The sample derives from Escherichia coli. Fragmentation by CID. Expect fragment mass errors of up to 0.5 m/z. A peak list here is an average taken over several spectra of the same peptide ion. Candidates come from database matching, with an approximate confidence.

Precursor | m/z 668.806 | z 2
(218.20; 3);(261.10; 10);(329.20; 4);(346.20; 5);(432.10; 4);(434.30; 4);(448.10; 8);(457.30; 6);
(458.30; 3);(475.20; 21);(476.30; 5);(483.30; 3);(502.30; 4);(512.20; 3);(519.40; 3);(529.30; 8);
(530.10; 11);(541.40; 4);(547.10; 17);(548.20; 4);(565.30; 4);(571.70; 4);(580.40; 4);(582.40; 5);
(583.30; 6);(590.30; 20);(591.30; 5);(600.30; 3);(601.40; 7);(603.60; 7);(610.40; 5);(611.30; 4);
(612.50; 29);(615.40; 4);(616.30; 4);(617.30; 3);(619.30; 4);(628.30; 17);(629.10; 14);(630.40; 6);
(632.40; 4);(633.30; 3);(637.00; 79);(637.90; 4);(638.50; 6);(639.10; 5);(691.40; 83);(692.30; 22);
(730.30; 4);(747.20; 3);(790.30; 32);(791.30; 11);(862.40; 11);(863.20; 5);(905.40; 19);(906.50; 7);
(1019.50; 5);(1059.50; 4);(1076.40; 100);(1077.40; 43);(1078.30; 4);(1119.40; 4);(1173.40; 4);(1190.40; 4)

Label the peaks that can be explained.
218.20 [y2], 261.10 [b2], 329.20 [y3-17], 346.20 [y3], 432.10 [b4], 457.30 [y4-18], 475.20 [y4], 476.30 [y4 13C], 529.30 [b5-18], 530.10 [b5-17], 547.10 [b5], 548.20 [b5 13C], 590.30 [y5], 591.30 [y5 13C], 612.50 [y11^2], 628.30 [b6-18], 691.40 [y6], 692.30 [y6 13C], 730.30 [b7-17], 747.20 [b7], 790.30 [y7], 791.30 [y7 13C], 862.40 [b8], 905.40 [y8], 906.50 [y8 13C], 1019.50 [y9], 1059.50 [y10-17], 1076.40 [y10], 1077.40 [y10 13C], 1119.40 [b10], 1173.40 [b11-17], 1190.40 [b11]

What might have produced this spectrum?
#1 LM(ox)GNDVTDEQAK (prob. 99%)

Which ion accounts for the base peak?
The peak at m/z 1076.40 belongs to y10, i.e. the last 10 residues (GNDVTDEQAK), charge 1+.

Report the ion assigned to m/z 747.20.
The annotation at m/z 747.20 is b7, which stands for the first 7 residues (LMGNDVT), charge 1+.